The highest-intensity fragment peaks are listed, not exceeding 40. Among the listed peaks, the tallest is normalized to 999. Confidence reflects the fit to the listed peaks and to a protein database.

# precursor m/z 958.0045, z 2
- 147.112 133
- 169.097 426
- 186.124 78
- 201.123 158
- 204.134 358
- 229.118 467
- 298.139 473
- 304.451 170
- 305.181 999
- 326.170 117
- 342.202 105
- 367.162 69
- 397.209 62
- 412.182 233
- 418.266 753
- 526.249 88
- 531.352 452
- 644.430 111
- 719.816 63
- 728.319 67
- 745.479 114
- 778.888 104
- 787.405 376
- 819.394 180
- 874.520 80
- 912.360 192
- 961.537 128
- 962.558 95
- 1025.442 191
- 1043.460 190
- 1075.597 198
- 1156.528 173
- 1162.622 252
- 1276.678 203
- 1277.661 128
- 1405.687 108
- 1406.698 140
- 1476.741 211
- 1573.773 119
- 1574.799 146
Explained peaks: 147.112 = y1; 204.134 = y2; 305.181 = y3; 418.266 = y4; 531.352 = y5; 644.430 = y6; 745.479 = y7; 874.520 = y8; 1075.597 = y10; 1162.622 = y11; 1276.678 = y12; 1476.741 = y14; 787.405 = y15++; 229.118 = b2; 342.202 = b3; 186.124 = y2-H2O; 778.888 = y15-NH3++; 201.123 = a2; 169.097 = PA internal; 298.139 = PAE internal; 326.170 = DLP internal; 397.209 = DLPA internal; 412.182 = PAEN internal
First choice: IDLPAENSNSETIIITGK (confidence 99%)
Modified residues: none
Calculated mass: 1913.9946 Da
Backbone bonds with an ion: 14 of 17
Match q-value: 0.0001
Taxon: Homo sapiens
Precursor neutral mass: 1913.994 Da
Order not fixed by the main ion series: I1-D2, A5-E6, N9-S10

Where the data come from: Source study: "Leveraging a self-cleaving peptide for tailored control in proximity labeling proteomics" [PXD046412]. The specimen is from Homo sapiens. The proteins had been digested by trypsin. Note that the instrument was Q Exactive HF. Where isotope peaks gave a fragment's charge, it was converted to its singly charged m/z.